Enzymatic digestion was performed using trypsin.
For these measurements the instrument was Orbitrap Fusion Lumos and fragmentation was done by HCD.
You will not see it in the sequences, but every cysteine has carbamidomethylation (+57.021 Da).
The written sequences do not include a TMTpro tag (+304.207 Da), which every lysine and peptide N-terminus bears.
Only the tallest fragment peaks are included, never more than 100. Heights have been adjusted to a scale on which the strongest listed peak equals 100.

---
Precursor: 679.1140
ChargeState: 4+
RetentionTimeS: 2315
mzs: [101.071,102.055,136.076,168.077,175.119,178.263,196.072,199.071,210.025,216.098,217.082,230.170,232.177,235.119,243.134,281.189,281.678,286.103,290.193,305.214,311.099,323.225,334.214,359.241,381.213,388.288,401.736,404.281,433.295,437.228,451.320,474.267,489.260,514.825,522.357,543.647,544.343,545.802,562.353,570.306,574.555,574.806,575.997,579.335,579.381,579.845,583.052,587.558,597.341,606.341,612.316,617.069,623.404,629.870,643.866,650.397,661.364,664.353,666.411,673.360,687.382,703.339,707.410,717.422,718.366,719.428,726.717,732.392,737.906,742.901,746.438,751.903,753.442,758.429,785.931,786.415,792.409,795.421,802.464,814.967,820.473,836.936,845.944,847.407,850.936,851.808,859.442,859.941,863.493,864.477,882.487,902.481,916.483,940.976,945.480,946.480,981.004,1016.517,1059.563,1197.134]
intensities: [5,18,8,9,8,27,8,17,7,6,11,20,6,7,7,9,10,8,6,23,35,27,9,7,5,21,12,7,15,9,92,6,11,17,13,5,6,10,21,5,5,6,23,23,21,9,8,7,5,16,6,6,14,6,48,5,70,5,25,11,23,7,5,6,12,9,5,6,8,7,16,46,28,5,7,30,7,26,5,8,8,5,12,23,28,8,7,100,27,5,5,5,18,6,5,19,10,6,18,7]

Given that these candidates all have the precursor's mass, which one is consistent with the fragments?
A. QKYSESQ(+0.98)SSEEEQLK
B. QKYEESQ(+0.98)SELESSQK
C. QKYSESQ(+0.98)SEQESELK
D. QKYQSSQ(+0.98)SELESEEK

Candidate B. Matches (b and y ions) = 3 for A, 15 for B, 3 for C and 3 for D.

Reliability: 0.98
Peak assignments: imm Q = 101.071 | imm E = 102.055 | imm Y = 136.076 | internal-ES-H2O = 199.071 | internal-SQ = 216.098 | internal-ES = 217.082 | internal-EL = 243.134 | y2-NH3++ = 281.678 | y2++ = 290.193 | tag ion = 305.214 | b2++ = 433.295 | y1 = 451.320 | b3++ = 514.825 | y2-NH3 = 562.353 | y2 = 579.381 | b5++ = 643.866 | y3 = 666.411 | b6++ = 687.382 | b7-H2O++ = 742.901 | b7++ = 751.903 | y4 = 753.442 | b8-H2O++ = 786.415 | b8++ = 795.421 | b9-H2O++ = 850.936 | b9++ = 859.941 | y5-H2O = 864.477 | y5 = 882.487 | b10++ = 916.483 | b11++ = 981.004